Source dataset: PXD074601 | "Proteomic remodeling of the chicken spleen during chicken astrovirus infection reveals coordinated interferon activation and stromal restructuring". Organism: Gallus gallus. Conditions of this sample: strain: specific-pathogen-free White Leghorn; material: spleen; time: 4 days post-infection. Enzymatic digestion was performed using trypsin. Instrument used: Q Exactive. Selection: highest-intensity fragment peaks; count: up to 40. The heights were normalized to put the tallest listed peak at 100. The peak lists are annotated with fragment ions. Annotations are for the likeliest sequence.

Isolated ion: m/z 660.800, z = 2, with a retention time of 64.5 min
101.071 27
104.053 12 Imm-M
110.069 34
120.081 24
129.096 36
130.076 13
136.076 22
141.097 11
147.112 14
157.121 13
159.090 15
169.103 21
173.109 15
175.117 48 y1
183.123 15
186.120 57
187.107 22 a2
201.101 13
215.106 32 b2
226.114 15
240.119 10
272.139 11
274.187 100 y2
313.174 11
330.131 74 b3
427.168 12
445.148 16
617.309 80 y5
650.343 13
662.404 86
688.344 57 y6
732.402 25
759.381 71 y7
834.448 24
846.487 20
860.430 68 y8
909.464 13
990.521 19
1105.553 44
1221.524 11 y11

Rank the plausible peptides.
VDDMTAAPMDVR
Confidence in the match: near certain

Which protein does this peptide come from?
Replication factor A protein 2 (RPA2, A0A8V0YNM4), residues 92 to 103; number of other genes with the same peptide: 1.

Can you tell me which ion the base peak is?
That peak, m/z 274.187, is y2: the last 2 residues (VR), charge 1+.

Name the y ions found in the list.
y1, y2, y5, y6, y7, y8 and y11.